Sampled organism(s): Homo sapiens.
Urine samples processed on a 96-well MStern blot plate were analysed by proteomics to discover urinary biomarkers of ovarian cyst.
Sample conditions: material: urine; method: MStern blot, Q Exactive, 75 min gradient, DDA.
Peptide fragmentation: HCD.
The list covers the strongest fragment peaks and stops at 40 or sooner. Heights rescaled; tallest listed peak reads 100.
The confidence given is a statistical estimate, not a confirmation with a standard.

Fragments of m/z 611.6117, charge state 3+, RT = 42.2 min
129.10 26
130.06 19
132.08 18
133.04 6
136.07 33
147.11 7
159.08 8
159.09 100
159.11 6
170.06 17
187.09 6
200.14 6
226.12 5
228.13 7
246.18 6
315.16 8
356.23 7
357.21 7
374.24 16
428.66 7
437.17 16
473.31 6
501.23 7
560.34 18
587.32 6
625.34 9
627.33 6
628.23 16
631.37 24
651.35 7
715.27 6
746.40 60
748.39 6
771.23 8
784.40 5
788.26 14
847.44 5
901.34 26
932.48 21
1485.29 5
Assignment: WSGHC(+57.02)C(+57.02)LWDASVQVK 0.99
PTMs: carbamidomethylation on C5 and carbamidomethylation on C6
Formula: C80H117N23O23S2
Calculated mass: 1831.8134 Da
Precursor error: -0.1 ppm
Intensity explained: 65%
Protein match: Uromodulin (UMOD, P07911)
Species: Homo sapiens
Peak identities: 129.10 is y1-H2O, 133.04 is C(cam) immonium, 147.11 is y1, 159.09 is W immonium, 200.14 is int(VQ-CO), 228.13 is int(VQ), 246.18 is y2, 315.16 is int(SVQ), 356.23 is y3-H2O, 357.21 is y3-NH3, 374.24 is y3, 473.31 is y4, 560.34 is y5, 628.23 is b5, 631.37 is y6, 746.40 is y7, 788.26 is b6, 901.34 is b7, 932.48 is y8